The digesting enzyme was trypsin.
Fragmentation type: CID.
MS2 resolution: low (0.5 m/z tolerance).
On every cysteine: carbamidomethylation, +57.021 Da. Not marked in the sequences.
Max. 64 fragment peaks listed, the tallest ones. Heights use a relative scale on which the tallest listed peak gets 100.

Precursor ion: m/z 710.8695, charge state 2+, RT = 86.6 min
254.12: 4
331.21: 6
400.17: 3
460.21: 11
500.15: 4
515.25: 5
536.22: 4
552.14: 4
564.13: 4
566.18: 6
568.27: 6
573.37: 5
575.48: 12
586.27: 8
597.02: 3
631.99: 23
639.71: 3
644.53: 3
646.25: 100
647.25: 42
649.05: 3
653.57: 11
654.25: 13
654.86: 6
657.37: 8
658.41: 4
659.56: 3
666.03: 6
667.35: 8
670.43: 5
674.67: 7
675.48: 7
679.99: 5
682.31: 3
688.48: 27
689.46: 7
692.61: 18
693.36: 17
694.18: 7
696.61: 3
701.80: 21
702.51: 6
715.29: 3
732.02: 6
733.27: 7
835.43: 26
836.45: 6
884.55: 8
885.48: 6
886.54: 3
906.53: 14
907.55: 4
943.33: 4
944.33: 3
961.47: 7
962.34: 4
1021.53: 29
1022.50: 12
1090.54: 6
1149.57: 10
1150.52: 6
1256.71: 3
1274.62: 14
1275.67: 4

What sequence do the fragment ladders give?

For the precursor at m/z 710.8695 in charge state 2+, the neutral mass is 1419.724 Da.

y ladder from the C-terminus, baseline water + proton = 19.018:
y? 331.21: +312.19 = a mass that would fit R + R
y? 460.21: +129.00 = E
y? 573.37: +113.16 = L/I
y? 688.48: +115.11 = D
y? 835.43: +146.95 = F
y? 906.53: +71.10 = A
y? 1021.53: +115.00 = D
y? 1149.57: +128.04 = K/Q
MH+ exceeds the last y ion by 271.16, corresponding to a gap, perhaps D + R

With a proton (1.007) as the starting point, the b ladder from the N-terminus reads:
b? 400.17: +399.16 = a gap (residues unknown)
b? 515.25: +115.08 = D
b? 586.27: +71.02 = A
b? 733.27: +147.00 = F
b? 961.47: +228.20 = a gap, perhaps D + L/I, or E + V, or M + P, or N + N
b? 1090.54: +129.07 = E
b? 1274.62: +184.08 = a gap, perhaps A + L/I, or P + S
From the final b ion to the full peptide (MH+, water subtracted): 128.10 = K/Q

Sequence with mass gaps: [gap 271.16](K/Q)DAFDLE[gap 184.08](K/Q). I and L are not distinguished.

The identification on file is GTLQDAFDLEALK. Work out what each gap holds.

GTL weighs 271.153, for the gap of 271.16.
AL weighs 184.121, for the gap of 184.08.
The peptide's calculated mass is 1419.725 Da.

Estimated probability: 99%
Fragment matches: b3-H2O = 254.12, y3 = 331.21, b4 = 400.17, y4 = 460.21, b5 = 515.25, b6-H2O = 568.27, y5 = 573.37, y10²⁺ = 575.48, b6 = 586.27, y11²⁺ = 631.99, y6-H2O = 670.43, y12²⁺ = 682.31, y6 = 688.48, y6+i = 689.46, prec-H2O²⁺ = 701.80, b7-H2O = 715.29, b7 = 733.27, y7 = 835.43, y7+i = 836.45, y8 = 906.53, y8+i = 907.55, b9 = 961.47, b9+i = 962.34, y9 = 1021.53, y9+i = 1022.50, b10 = 1090.54, y10 = 1149.57, y10+i = 1150.52, b12 = 1274.62, b12+i = 1275.67